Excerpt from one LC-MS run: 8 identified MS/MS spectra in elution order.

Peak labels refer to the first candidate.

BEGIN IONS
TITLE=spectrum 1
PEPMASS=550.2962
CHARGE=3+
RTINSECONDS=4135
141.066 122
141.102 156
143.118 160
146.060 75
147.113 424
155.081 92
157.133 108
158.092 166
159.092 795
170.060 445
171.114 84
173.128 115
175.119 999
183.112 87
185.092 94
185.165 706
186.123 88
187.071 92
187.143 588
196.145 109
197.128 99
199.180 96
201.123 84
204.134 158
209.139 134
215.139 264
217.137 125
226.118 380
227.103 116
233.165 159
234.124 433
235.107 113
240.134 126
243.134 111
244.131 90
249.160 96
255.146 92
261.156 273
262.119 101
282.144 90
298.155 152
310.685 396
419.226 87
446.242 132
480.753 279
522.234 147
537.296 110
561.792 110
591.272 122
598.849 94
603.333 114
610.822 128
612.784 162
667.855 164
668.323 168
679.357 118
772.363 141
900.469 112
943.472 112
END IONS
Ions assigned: 158.092 -> b2++; 159.092 -> Imm-W; 175.119 -> y1+; 226.118 -> internal GPA; 298.155 -> b2-NH3+; 310.685 -> y5++; 480.753 -> y9++; 537.296 -> y10++; 603.333 -> y5-NH3+; 610.822 -> y11++; 667.855 -> y12++; 943.472 -> y9-NH3+
Putative IDs: {"WKNFIGPADAAFRR": "strong, 90%"}
Residues the ladder does not order: W1-K2, G6-D9, A10-R13

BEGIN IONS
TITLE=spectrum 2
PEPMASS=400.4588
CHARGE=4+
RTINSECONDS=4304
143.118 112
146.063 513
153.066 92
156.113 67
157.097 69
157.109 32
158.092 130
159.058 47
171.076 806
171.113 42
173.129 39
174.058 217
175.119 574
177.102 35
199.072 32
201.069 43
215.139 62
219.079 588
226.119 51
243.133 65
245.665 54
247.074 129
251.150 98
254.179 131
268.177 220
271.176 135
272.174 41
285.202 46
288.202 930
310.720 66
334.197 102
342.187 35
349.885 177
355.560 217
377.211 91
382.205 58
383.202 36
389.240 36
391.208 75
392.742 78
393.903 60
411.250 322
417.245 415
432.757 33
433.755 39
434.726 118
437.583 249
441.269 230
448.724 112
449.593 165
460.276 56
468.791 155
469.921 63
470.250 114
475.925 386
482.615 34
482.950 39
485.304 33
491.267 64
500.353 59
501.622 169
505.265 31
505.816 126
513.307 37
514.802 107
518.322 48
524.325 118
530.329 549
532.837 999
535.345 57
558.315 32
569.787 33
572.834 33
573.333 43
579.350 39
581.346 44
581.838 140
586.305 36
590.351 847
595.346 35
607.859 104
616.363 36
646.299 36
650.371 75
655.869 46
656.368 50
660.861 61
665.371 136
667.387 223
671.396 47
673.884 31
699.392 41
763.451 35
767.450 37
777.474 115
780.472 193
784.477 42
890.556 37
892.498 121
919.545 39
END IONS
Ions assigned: 146.063 -> a1+; 157.109 -> y1-H2O+; 158.092 -> y1-NH3+; 174.058 -> b1+; 175.119 -> y1+; 215.139 -> internal LE-CO; 219.079 -> internal DM-CO; 243.133 -> internal LE; 247.074 -> internal DM; 251.150 -> internal IH; 271.176 -> y2-NH3+; 285.202 -> internal KR; 288.202 -> y2+; 334.197 -> y5++; 355.560 -> y8+++; 393.903 -> y9+++; 417.245 -> y3+; 437.583 -> y10+++; 460.276 -> y7-NH3++; 468.791 -> y7++; 475.925 -> y11+++; 513.307 -> y4-NH3+; 524.325 -> y8-NH3++; 530.329 -> y4+; 532.837 -> y8++; 535.345 -> internal KRIH; 581.346 -> y9-H2O++; 581.838 -> y9-NH3++; 590.351 -> y9++; 655.869 -> y10++; 656.368 -> y10++ isotope; 667.387 -> y5+; 763.451 -> y6-NH3+; 780.472 -> y6+; 919.545 -> y7-NH3+
Putative IDs: {"[+42.0106]-MDMDKRIHLELR": "very strong, 99%"}
Residues the ladder does not order: none

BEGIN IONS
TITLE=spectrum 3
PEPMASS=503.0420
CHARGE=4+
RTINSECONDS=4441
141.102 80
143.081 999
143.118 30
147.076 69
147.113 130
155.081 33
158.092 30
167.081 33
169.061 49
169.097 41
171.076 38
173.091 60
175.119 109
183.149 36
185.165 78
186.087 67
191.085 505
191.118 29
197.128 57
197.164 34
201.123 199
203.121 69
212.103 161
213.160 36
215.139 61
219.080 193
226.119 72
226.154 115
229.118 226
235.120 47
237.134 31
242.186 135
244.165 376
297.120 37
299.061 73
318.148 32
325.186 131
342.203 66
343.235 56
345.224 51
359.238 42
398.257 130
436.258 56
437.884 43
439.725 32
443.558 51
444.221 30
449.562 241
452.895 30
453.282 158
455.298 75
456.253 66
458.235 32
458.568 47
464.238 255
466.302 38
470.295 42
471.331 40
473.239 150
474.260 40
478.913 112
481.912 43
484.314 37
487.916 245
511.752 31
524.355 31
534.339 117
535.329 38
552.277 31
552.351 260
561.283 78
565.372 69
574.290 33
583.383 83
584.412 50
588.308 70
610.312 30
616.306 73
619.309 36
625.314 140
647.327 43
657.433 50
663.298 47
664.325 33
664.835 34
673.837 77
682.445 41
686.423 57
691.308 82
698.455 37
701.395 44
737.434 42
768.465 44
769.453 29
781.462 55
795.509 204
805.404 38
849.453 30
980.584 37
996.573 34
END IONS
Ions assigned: 147.113 -> y1+; 191.085 -> a2+; 219.080 -> b2+; 226.154 -> y2-H2O+; 244.165 -> y2+; 318.148 -> b3+; 325.186 -> internal PNL; 342.203 -> internal VEL; 343.235 -> y3+; 398.257 -> y7++; 453.282 -> internal PNLK; 455.298 -> internal NLKV; 470.295 -> internal VELK; 471.331 -> y4+; 473.239 -> internal MVEL; 484.314 -> internal ELKI; 552.351 -> internal PNLKV; 584.412 -> y5+; 698.455 -> y6+; 795.509 -> y7+; 980.584 -> y9+
Putative IDs: {"SMVELKIVEGQPNLKVPK": "very strong, 99%"}
Residues the ladder does not order: S1-M2, E4-E9, G10-Q11

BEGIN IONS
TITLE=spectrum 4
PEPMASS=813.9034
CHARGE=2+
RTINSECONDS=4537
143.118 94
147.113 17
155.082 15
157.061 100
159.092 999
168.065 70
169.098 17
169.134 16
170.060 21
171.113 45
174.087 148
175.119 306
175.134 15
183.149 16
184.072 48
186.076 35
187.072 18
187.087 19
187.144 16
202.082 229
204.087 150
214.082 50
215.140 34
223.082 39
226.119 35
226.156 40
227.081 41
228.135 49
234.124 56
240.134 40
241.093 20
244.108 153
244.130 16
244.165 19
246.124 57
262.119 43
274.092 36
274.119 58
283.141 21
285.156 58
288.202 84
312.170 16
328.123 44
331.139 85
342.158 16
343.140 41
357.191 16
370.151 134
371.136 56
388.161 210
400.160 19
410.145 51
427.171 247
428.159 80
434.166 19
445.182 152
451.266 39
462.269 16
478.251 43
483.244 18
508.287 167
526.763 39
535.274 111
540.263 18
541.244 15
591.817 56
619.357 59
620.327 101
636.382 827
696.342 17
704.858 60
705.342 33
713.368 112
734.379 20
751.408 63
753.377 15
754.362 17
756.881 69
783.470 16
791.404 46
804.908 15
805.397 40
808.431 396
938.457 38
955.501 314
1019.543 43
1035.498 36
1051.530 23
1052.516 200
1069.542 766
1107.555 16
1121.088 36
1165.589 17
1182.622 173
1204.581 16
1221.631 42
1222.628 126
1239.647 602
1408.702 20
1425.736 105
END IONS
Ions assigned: 143.118 -> internal GI-CO; 159.092 -> Imm-W; 171.113 -> internal GI; 174.087 -> a2+; 175.119 -> y1+; 184.072 -> b2-H2O+; 202.082 -> b2+; 228.135 -> internal IN; 234.124 -> internal NF-CO; 244.108 -> internal WG; 244.130 -> internal DK; 246.124 -> internal SW-CO; 262.119 -> internal NF; 274.119 -> internal SW; 285.156 -> internal GIN; 288.202 -> y2+; 331.139 -> internal SWG; 357.191 -> internal WGI; 370.151 -> b3-H2O+; 371.136 -> b3-NH3+; 388.161 -> b3+; 427.171 -> b4-H2O+; 428.159 -> b4-NH3+; 434.166 -> internal NFGD; 445.182 -> b4+; 451.266 -> y3+; 462.269 -> internal KGYI; 478.251 -> y8++; 508.287 -> y4+; 526.763 -> y9-NH3++; 535.274 -> y9++; 541.244 -> b5-NH3+; 591.817 -> y10++; 619.357 -> y5-NH3+; 620.327 -> y11++; 636.382 -> y5+; 704.858 -> y12-NH3++; 713.368 -> y12++; 734.379 -> y6-NH3+; 751.408 -> y6+; 756.881 -> y13++; 791.404 -> y7-NH3+; 805.397 -> prec-NH3++; 808.431 -> y7+; 955.501 -> y8+; 1051.530 -> y9-H2O+; 1052.516 -> y9-NH3+; 1069.542 -> y9+; 1165.589 -> y10-NH3+; 1182.622 -> y10+; 1221.631 -> y11-H2O+; 1222.628 -> y11-NH3+; 1239.647 -> y11+; 1408.702 -> y12-NH3+; 1425.736 -> y12+
Putative IDs: {"NSWGINFGDKGYIR": "very strong, 99%"}
Residues the ladder does not order: none

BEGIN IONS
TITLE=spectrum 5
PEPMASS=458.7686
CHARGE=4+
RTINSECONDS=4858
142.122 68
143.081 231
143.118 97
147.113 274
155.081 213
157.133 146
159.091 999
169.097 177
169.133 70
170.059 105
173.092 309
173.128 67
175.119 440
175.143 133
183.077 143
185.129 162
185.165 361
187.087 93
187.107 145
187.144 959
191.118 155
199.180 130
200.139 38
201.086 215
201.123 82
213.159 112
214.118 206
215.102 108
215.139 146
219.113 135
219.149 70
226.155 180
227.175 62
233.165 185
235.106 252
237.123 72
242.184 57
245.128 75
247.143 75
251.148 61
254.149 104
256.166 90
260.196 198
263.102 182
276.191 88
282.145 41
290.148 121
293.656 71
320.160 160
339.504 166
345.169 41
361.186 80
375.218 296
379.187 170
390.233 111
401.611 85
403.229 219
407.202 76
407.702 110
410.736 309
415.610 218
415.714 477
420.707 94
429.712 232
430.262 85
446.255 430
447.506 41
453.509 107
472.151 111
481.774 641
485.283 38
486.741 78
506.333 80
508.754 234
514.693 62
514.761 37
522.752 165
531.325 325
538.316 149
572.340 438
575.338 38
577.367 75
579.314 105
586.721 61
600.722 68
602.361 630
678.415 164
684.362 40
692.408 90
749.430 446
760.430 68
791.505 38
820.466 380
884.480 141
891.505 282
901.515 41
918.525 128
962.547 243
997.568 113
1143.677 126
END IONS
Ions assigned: 147.113 -> y1+; 187.144 -> y3++; 215.139 -> b2+; 242.184 -> y2-H2O+; 260.196 -> y2+; 572.340 -> y10++; 575.338 -> y5+; 918.525 -> y8+; 1143.677 -> y10+
Putative IDs: {"TLVDFLPKNTKDSILK": "strong, 90%"}
Residues the ladder does not order: T1-L2, V3-L6, P7-K8, N9-K11, D12-S13
Further peaks fit a co-eluting peptide: EAVIAAAFAKLDR/3 at m/z 458.93, with 175.119 -> y1+; 201.086 -> b2+; 290.148 -> y2+; 403.229 -> y3+; 531.325 -> y4+; 602.361 -> y5+; 749.430 -> y6+; 820.466 -> y7+; 891.505 -> y8+; 962.547 -> y9+

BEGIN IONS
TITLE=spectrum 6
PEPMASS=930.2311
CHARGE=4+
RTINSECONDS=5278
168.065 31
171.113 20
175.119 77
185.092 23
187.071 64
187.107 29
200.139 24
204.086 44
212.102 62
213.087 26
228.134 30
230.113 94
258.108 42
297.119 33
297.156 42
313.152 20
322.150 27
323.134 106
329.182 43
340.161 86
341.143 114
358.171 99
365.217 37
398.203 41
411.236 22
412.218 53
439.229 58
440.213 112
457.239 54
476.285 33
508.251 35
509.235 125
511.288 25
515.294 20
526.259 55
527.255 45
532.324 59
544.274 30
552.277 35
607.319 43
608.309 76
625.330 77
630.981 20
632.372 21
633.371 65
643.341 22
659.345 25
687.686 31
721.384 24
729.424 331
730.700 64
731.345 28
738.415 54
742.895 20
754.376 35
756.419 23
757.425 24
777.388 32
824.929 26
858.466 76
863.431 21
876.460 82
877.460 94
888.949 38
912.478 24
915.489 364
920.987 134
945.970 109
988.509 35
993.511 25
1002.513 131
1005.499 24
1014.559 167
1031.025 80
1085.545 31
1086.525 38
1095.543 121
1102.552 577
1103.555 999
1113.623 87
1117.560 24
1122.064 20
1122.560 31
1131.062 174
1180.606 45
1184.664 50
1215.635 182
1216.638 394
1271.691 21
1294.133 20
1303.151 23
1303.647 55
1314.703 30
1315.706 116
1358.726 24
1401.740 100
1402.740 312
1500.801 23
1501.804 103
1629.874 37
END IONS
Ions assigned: 175.119 -> y1+; 228.134 -> internal GGI; 258.108 -> internal GEA; 341.143 -> internal GEPG; 365.217 -> y7++; 476.285 -> y4+; 630.981 -> b17+++; 632.372 -> y6+; 687.686 -> b19+++; 729.424 -> y7+; 730.700 -> b20+++; 742.895 -> b13++; 754.376 -> b21+++; 858.466 -> y8+; 888.949 -> b15++; 912.478 -> y35++++; 915.489 -> y9+; 945.970 -> b17++; 993.511 -> b18-H2O++; 1002.513 -> b18++; 1014.559 -> y10+; 1031.025 -> b19++; 1095.543 -> b20++; 1113.623 -> y11+; 1117.560 -> y23++; 1122.064 -> b21-H2O++; 1122.560 -> b21-NH3++; 1131.062 -> b21++; 1180.606 -> b22++; 1184.664 -> b11+; 1271.691 -> y13+; 1294.133 -> b25-H2O++; 1303.151 -> b25++; 1303.647 -> b25++ isotope; 1358.726 -> y14+
Putative IDs: {"ATKGRILTVEDHYYEGGIGEAVSSAVVGEPGVTVTR": "very strong, 98%"}
Residues the ladder does not order: T2-D11, H12-Y13, Y14-E15, S24-A25, G31-V32, T33-T35
Further peaks fit a co-eluting peptide: QTQVSVLPEGGETPLFR/2 at m/z 929.49, with 230.113 -> b2+; 358.171 -> b3+; 457.239 -> b4+; 532.324 -> y4+; 544.274 -> b5+; 633.371 -> y5+; 643.341 -> b6+; 876.460 -> y8+; 1005.499 -> y9+; 1102.552 -> y10+; 1215.635 -> y11+; 1314.703 -> y12+; 1401.740 -> y13+; 1500.801 -> y14+

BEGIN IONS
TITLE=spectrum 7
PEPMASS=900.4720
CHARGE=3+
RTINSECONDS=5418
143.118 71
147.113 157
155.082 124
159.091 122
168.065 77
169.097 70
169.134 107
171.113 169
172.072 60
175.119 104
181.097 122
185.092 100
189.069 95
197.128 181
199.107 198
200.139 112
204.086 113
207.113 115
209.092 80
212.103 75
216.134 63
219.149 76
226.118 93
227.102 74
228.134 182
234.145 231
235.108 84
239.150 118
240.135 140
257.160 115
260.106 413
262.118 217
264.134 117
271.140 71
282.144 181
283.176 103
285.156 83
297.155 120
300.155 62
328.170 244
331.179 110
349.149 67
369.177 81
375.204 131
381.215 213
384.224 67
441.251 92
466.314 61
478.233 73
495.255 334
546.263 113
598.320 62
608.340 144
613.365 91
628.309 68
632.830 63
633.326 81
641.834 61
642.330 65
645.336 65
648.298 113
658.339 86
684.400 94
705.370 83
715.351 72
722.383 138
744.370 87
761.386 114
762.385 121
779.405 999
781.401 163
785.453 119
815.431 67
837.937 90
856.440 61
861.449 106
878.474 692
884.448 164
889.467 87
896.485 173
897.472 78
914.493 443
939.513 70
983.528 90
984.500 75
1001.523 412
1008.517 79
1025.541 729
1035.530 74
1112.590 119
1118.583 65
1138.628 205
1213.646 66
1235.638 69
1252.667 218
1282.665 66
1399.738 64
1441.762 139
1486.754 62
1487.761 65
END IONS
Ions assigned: 147.113 -> y1+; 171.113 -> internal PT-CO; 172.072 -> internal GN; 181.097 -> internal PT-H2O; 199.107 -> internal PT; 200.139 -> internal NL-CO; 207.113 -> internal SF-CO; 209.092 -> internal EP-H2O; 216.134 -> y2-H2O+; 227.102 -> internal EP; 228.134 -> internal NL; 234.145 -> y2+; 235.108 -> internal SF; 239.150 -> b2-H2O+; 240.135 -> b2-NH3+; 257.160 -> b2+; 262.118 -> internal FN; 271.140 -> internal VGN; 282.144 -> internal VEA-H2O; 285.156 -> internal GNL; 300.155 -> internal VEA; 349.149 -> internal SFN; 375.204 -> internal FNL; 381.215 -> y3+; 384.224 -> b7-H2O++; 466.314 -> b4-H2O+; 478.233 -> y4-NH3+; 495.255 -> y4+; 598.320 -> b11-H2O++; 608.340 -> y5+; 613.365 -> b5+; 641.834 -> b12-H2O++; 642.330 -> b12-NH3++; 648.298 -> internal PTTSFN; 684.400 -> b6+; 722.383 -> y6+; 761.386 -> y7-H2O+; 762.385 -> y7-NH3+; 779.405 -> y7+; 781.401 -> b14++; 785.453 -> b7+; 837.937 -> b15++; 861.449 -> y8-NH3+; 878.474 -> y8+; 884.448 -> y16-H2O++; 896.485 -> b8-H2O+; 897.472 -> b8-NH3+; 914.493 -> b8+; 1008.517 -> y18++; 1025.541 -> y9+; 1112.590 -> b10+; 1138.628 -> y10+; 1213.646 -> b11+; 1235.638 -> y11-NH3+; 1252.667 -> y11+; 1282.665 -> b12-H2O+; 1399.738 -> y12+
Putative IDs: {"KQKVEATEPTTSFNLFVGNLNFSK": "very strong, 99%"}
Residues the ladder does not order: K1-Q2, K3-E5, P9-T10

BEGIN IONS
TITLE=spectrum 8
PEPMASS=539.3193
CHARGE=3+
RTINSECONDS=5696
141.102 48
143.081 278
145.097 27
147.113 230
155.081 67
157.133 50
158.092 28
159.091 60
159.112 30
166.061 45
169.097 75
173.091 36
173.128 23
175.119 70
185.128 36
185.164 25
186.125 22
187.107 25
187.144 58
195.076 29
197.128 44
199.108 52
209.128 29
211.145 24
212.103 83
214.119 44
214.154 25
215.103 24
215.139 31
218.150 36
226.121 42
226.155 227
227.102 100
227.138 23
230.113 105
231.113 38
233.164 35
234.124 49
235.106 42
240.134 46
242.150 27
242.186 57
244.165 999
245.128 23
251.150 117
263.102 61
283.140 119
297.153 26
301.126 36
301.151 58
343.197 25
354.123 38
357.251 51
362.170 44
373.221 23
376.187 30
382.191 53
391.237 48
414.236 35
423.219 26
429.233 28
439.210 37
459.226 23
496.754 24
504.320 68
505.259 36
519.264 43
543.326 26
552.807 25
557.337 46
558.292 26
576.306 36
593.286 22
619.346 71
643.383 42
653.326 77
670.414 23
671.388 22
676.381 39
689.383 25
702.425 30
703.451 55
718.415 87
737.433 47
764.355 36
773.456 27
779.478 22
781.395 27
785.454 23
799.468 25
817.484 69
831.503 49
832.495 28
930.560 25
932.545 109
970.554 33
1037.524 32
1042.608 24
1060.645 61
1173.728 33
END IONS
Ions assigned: 143.081 -> b2+; 147.113 -> y1+; 186.125 -> a3+; 214.119 -> b3+; 226.155 -> y2-H2O+; 227.138 -> y2-NH3+; 244.165 -> y2+; 283.140 -> internal ATQ-H2O; 297.153 -> b4-H2O+; 301.151 -> internal ATQ; 343.197 -> internal TQL; 357.251 -> y3+; 362.170 -> internal VDF; 376.187 -> internal DFL; 414.236 -> internal ATQL; 429.233 -> internal TLVD; 504.320 -> y4+; 619.346 -> y5+; 718.415 -> y6+; 737.433 -> y13++; 785.454 -> b8+; 831.503 -> y7+; 932.545 -> y8+; 1060.645 -> y9+; 1173.728 -> y10+
Putative IDs: {"AAATQLKTLVDFLPK": "very strong, 99%"}
Residues the ladder does not order: T4-Q5

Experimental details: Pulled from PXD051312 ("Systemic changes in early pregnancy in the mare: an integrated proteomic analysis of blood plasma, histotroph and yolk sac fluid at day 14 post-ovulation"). Sampled organism(s): Equus caballus. Proteolysis was carried out with trypsin. For these spectra the fragmentation method was HCD.